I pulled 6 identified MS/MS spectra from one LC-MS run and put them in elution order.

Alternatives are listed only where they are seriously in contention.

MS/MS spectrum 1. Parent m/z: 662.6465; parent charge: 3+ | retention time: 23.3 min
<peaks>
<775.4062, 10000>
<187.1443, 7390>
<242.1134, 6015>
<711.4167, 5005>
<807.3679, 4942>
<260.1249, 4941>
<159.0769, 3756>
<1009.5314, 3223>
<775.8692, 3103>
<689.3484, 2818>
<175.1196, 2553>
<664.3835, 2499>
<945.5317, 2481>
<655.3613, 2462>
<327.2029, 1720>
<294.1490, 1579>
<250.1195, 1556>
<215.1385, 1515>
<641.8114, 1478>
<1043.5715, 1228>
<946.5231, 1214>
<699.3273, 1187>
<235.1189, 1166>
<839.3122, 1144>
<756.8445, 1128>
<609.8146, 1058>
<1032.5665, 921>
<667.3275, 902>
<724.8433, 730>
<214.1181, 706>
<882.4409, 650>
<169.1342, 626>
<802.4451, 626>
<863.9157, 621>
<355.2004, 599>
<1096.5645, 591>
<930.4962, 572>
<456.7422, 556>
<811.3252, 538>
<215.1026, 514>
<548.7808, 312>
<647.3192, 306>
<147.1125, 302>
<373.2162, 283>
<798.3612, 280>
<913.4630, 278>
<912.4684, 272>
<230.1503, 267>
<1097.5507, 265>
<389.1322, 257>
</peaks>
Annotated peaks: 147.1125 is y1 +K, 294.1490 is y2 +M(+15.99), 775.4062 is y6, 912.4684 is y7 +H, 456.7422 is y7^2, 1009.5314 is y8 +P, 1096.5645 is y9 +S, 548.7808 is y9^2, 641.8114 is y11^2 +GE, 699.3273 is y12^2 +D, 756.8445 is y13^2 +D, 807.3679 is y14^2 +T, 863.9157 is y15^2 +I, 159.0769 is b2 +SA, 260.1249 is b3 +T, 230.1503 is y2-CH4SO, 711.4167 is y6-CH4SO, 945.5317 is y8-CH4SO, 1032.5665 is y9-CH4SO, 609.8146 is y11-CH4SO^2, 667.3275 is y12-CH4SO^2, 724.8433 is y13-CH4SO^2, 798.3612 is y14-H2O^2, 242.1134 is b3-H2O, 355.2004 is b4-H2O, 187.1443 is int(TI-CO), 215.1385 is int(TI), 235.1189 is int(PH), 389.1322 is int(TDDG)
What it could be: {"SATITDDGESPHPLRDM(+15.99)K": "near certain"}
Monoisotopic mass: 1984.9160 Da
Matched intensity: 71%
Cleavages seen: 12 of 17
Precursor neutral mass: 1984.918 Da

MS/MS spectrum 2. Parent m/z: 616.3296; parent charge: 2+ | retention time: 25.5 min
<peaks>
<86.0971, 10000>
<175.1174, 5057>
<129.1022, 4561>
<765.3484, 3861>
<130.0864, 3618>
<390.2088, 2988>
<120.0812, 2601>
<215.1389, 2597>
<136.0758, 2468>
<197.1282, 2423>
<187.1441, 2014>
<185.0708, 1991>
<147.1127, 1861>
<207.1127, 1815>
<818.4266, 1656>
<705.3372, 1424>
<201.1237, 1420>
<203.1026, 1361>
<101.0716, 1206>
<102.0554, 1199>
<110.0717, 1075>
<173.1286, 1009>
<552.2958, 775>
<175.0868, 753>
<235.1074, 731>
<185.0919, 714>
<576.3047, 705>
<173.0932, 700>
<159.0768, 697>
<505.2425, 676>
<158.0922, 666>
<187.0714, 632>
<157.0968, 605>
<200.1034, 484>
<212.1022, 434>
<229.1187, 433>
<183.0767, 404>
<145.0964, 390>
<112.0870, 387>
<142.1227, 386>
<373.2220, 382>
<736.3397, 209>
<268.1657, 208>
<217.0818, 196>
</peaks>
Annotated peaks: 147.1127 is y1 +K, 576.3047 is y6, 705.3372 is y7 +E, 818.4266 is y8 +L, 215.1389 is b2 +LT, 129.1022 is y1-H2O, 130.0864 is y1-NH3, 201.1237 is y2-NH3, 197.1282 is b2-H2O, 268.1657 is b3-H2O, 187.1441 is a2, 145.0964 is int(TA-CO), 159.0768 is int(DA-CO), 173.0932 is int(TA), 187.0714 is int(DA), 200.1034 is int(AQ), 217.0818 is int(TD), 86.0971 is L/I immonium, 101.0716 is Q immonium, 102.0554 is E immonium
What it could be: {"LTAQLEATDAAK": "very likely"}
Monoisotopic mass: 1230.6456 Da
Matched intensity: 54%
Cleavages seen: 5 of 11
Precursor neutral mass: 1230.645 Da

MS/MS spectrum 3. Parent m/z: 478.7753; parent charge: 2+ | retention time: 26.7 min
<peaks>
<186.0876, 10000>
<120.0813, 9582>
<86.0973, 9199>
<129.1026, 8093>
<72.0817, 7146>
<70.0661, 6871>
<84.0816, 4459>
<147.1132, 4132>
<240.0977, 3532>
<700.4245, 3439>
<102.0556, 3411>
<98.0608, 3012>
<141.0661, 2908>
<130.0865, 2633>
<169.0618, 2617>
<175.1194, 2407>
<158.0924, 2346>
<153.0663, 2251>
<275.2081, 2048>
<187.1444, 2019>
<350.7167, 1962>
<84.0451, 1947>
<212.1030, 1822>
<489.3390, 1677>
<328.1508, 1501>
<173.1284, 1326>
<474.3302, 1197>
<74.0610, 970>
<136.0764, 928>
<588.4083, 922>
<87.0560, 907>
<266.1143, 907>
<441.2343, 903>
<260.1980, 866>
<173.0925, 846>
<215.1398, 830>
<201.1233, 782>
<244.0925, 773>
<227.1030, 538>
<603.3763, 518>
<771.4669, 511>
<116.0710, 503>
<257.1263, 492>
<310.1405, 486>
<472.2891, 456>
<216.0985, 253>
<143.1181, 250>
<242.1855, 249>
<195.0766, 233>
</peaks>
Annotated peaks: 147.1132 is y1 +K, 260.1980 is y2 +L, 474.3302 is y4 +TL, 603.3763 is y5 +E, 700.4245 is y6 +P, 350.7167 is y6^2, 771.4669 is y7 +A, 186.0876 is b2 +AN, 257.1263 is b3 +A, 129.1026 is y1-H2O, 130.0865 is y1-NH3, 242.1855 is y2-H2O, 169.0618 is b2-NH3, 240.0977 is b3-NH3, 158.0924 is a2, 187.1444 is int(TL-CO), 215.1398 is int(TL), 227.1030 is int(PE), 310.1405 is int(PET-H2O), 328.1508 is int(PET), 441.2343 is int(PETL), 70.0661 is P immonium, 74.0610 is T immonium, 84.0451 is E-H2O immonium, 84.0816 is K-NH3 immonium, 86.0973 is L/I immonium, 87.0560 is N immonium, 102.0556 is E immonium
What it could be: {"ANAPETLLK": "near certain"}
Monoisotopic mass: 955.5338 Da
Matched intensity: 65%
Cleavages seen: 6 of 8
Precursor neutral mass: 955.536 Da

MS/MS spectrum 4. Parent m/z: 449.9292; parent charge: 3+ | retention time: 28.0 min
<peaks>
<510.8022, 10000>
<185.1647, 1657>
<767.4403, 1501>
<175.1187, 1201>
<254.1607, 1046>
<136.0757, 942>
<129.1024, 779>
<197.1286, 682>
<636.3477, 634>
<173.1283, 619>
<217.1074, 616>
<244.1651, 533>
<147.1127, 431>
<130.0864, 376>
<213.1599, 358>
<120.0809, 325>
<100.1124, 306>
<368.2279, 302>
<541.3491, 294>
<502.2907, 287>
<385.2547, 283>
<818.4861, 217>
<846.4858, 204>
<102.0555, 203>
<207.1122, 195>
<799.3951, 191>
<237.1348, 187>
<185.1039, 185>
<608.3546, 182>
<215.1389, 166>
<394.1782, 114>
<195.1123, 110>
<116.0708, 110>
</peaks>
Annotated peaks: 175.1187 is y1 +R, 385.2547 is y3 +PL, 541.3491 is y5 +GV, 767.4403 is y7 +PE, 510.8022 is y9^2 +PR, 213.1599 is b2 +VL, 368.2279 is y3-NH3, 502.2907 is y9-NH3^2, 185.1647 is a2, 197.1286 is int(VP), 254.1607 is int(PR), 636.3477 is int(PRPEGV), 102.0555 is E immonium
What it could be: {"VLDPRPEGVPLR": "near certain"}
Monoisotopic mass: 1346.7670 Da
Matched intensity: 73%
Cleavages seen: 6 of 11
Precursor neutral mass: 1346.766 Da

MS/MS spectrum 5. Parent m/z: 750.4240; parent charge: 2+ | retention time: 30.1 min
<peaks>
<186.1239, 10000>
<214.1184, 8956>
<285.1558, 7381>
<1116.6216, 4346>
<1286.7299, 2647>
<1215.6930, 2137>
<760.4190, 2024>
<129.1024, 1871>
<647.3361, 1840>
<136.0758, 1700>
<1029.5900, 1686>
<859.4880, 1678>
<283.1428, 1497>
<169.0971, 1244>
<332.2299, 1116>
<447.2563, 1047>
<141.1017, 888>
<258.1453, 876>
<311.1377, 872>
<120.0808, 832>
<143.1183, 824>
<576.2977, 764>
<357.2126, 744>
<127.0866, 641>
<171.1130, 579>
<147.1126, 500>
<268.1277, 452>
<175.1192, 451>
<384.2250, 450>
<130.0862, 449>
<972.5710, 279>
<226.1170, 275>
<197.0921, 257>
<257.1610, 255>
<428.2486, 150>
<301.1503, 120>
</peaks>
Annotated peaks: 147.1126 is y1 +K, 332.2299 is y3 +GK, 447.2563 is y4 +D, 576.2977 is y5 +E, 647.3361 is y6 +A, 760.4190 is y7 +L, 859.4880 is y8 +V, 972.5710 is y9 +L, 1029.5900 is y10 +G, 1116.6216 is y11 +S, 1215.6930 is y12 +V, 1286.7299 is y13 +A, 214.1184 is b2 +NV, 285.1558 is b3 +A, 384.2250 is b4 +V, 129.1024 is y1-H2O, 130.0862 is y1-NH3, 197.0921 is b2-NH3, 268.1277 is b3-NH3, 186.1239 is a2, 257.1610 is a3, 143.1183 is int(VA-CO), 171.1130 is int(VA), 258.1453 is int(AVS), 301.1503 is int(DGK), 357.2126 is int(VAVS)
What it could be: {"NVAVSGLVLAEDGKK": "near certain"}
Monoisotopic mass: 1498.8355 Da
Matched intensity: 86%
Cleavages seen: 12 of 14
Precursor neutral mass: 1498.833 Da

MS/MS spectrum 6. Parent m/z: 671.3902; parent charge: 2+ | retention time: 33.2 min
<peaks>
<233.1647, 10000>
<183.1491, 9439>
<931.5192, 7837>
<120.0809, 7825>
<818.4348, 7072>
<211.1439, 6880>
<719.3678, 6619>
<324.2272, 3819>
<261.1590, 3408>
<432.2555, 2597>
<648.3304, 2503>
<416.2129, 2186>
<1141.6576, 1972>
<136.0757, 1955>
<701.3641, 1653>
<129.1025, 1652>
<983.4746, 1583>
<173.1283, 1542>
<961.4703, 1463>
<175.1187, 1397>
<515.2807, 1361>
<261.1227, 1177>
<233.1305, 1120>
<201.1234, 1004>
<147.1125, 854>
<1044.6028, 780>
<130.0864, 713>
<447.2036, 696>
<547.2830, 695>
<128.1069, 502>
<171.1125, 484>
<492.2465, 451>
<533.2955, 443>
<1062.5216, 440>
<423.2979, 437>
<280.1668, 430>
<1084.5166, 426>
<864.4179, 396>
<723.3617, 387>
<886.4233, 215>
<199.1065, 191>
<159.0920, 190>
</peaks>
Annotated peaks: 175.1187 is y1 +R, 432.2555 is y4 +VAS, 547.2830 is y5 +D, 648.3304 is y6 +T, 719.3678 is y7 +A, 818.4348 is y8 +V, 931.5192 is y9 +L, 1044.6028 is y10 +I, 1141.6576 is y11 +P, 201.1234 is b2 +VT, 280.1668 is b3-H2O, 173.1283 is a2, 324.2272 is int(PIL), 423.2979 is int(PILV)
What it could be: {"VTPILVATDVASR": "near certain"}
Monoisotopic mass: 1340.7664 Da
Matched intensity: 40%
Cleavages seen: 9 of 12
Precursor neutral mass: 1340.766 Da

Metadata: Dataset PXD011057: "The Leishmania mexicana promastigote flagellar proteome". This one is from Leishmania mexicana MHOM/GT/2001/U1103. The study defines the protein composition of the Leishmania mexicana promastigote flagellum. Promastigotes were deflagellated by calcium shock and mechanical shearing; isolated flagella and deflagellated cell bodies were each split into detergent-soluble and detergent-insoluble fractions, and the four fractions were compared by label-free spectral index quantitation (SINQ) to find proteins enriched in each. Calcium shock and shearing, sucrose gradient centrifugation, 1% octylglucoside soluble/insoluble split; SDS-PAGE lanes cut into eight gel slices, TCEP/iodoacetamide, PNGase F deglycosylation, trypsin digestion, C18 desalting; Ultimate 3000 RSLCnano coupled to Q Exactive Orbitrap. Sample conditions: run type: fraction series; time: promastigote stage; material: deflagellated cell bodies; extract: detergent-soluble (1% octylglucoside supernatant); fraction: gel slice 3. enzyme=trypsin. Instrument | Q Exactive.